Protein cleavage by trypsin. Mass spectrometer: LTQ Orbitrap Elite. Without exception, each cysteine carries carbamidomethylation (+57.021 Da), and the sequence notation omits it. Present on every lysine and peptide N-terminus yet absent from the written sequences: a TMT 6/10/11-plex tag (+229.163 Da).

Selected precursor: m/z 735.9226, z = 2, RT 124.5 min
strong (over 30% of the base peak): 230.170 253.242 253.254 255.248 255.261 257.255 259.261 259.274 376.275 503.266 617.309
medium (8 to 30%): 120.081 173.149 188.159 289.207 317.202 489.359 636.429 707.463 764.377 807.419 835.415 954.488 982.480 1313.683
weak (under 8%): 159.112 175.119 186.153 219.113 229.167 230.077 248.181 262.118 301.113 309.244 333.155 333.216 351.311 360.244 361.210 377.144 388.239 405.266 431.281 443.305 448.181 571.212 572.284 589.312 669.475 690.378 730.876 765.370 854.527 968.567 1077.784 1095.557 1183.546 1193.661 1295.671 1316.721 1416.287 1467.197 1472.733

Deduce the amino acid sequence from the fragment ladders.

Precursor record: m/z 735.9226 | charge 2+ | neutral mass 1469.831 Da.

y series, C-terminal residue first, counted from water plus a proton (19.018):
y1 376.275: +357.257 = K(+229.16)
y2 489.359: +113.084 = L/I
y3 636.429: +147.070 = F
y4 707.463: +71.034 = A
y5 854.527: +147.064 = F
y6 968.567: +114.040 = N
Last y ion to whole peptide (MH+): 502.27 = a gap that may be C(+57.02) + L/I, or S + W, after taking off the terminal +229.16 (this step gives no order)

b series from the N-terminal end, starting value H+ (1.007):
b1 317.202: +316.195 = S with the terminal +229.16
b2 388.239: +71.037 = A
b3 503.266: +115.027 = D
b4 617.309: +114.043 = N
b5 764.377: +147.068 = F
b6 835.415: +71.038 = A
b7 982.480: +147.065 = F
b8 1095.557: +113.077 = L/I
What is left from the last b ion to MH+ less water: 357.27 = K(+229.16)

Peptide: SADNFAFIK | calculated mass: 1469.828 Da. These steps cannot tell L from I.

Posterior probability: 0.99
Peaks accounted for:
120.08  imm(F)
230.17  intact tag
289.21  a1
301.11  internal ADN
317.20  b1
333.16  internal NFA
360.24  a2
376.28  y1
377.14  internal DNF
388.24  b2
448.18  internal ADNF
489.36  y2
503.27  b3
589.31  a4
617.31  b4
636.43  y3
707.46  y4
764.38  b5
807.42  a6
835.42  b6
854.53  y5
954.49  a7
968.57  y6
982.48  b7
1095.56  b8